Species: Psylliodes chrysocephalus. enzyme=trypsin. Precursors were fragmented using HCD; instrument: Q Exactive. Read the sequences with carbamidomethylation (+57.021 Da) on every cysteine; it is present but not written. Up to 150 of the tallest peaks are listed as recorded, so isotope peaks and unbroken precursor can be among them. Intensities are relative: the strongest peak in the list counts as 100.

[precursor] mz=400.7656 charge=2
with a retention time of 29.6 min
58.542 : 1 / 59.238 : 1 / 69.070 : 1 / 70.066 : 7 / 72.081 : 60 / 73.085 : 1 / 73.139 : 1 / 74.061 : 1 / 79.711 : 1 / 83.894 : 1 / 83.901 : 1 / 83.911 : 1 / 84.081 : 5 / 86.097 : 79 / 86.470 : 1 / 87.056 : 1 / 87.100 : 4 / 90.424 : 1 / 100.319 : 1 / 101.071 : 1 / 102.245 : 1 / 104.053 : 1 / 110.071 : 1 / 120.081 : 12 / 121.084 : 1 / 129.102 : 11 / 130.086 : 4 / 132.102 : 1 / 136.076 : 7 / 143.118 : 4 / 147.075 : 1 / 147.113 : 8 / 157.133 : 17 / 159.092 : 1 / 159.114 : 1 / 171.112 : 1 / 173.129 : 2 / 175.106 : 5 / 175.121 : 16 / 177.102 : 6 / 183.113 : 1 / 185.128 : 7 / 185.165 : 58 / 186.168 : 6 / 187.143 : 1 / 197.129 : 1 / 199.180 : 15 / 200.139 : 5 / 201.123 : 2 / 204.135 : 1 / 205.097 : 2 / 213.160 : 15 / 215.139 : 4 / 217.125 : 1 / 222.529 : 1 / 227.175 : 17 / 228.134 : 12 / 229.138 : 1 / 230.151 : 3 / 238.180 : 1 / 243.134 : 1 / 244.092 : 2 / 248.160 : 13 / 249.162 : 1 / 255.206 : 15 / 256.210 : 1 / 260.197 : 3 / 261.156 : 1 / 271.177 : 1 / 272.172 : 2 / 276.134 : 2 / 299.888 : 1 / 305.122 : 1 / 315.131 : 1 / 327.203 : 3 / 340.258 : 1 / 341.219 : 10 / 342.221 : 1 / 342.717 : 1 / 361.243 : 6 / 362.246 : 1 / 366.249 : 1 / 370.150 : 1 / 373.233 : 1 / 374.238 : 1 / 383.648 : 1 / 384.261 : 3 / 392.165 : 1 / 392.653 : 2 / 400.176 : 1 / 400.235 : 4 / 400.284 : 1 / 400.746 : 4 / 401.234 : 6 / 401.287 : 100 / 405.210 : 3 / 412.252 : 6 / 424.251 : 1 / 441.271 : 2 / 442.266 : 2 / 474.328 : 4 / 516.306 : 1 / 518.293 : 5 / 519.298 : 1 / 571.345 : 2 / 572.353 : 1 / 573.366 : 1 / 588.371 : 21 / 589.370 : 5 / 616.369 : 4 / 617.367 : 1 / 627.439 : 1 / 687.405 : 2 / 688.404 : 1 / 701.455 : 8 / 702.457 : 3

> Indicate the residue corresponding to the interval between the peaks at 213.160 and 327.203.
Taking the difference yields 114.043, in agreement with asparagine (N), residue mass 114.043.

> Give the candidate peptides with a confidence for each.
VLNLITK (confidence 0.99)

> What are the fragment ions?
V immonium = 72.081, V immonium isotope = 73.085, T immonium = 74.061, K-NH3 immonium = 84.081, L/I immonium = 86.097, N immonium = 87.056, L/I immonium isotope = 87.100, y1-H2O = 129.102, y1-NH3 = 130.086, y1 = 147.113, a2 = 185.165, a2 isotope = 186.168, int(IT-CO) = 187.143, int(IT-H2O) = 197.129, int(LI-CO) = 199.180, int(LN-CO) = 200.139, b2 = 213.160, int(IT) = 215.139, int(LI) = 227.175, int(LN) = 228.134, int(LN) isotope = 229.138, y2-H2O = 230.151, y2 = 248.160, y2 isotope = 249.162, b3 = 327.203, int(LNL) = 341.219, int(LNL) isotope = 342.221, y6-NH3 2+ = 342.717, y3 = 361.243, y3 isotope = 362.246, int(NLIT) = 442.266, y4 = 474.328, y5-NH3 = 571.345, y5-NH3 isotope = 572.353, y5 = 588.371, y5 isotope = 589.370, y6 = 701.455, y6 isotope = 702.457

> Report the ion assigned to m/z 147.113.
m/z 147.113 is labelled y1, which refers to the last residue (K), charge 1+.

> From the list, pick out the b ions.
b2 and b3.

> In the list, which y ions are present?
y1, y2, y3, y4, y5 and y6.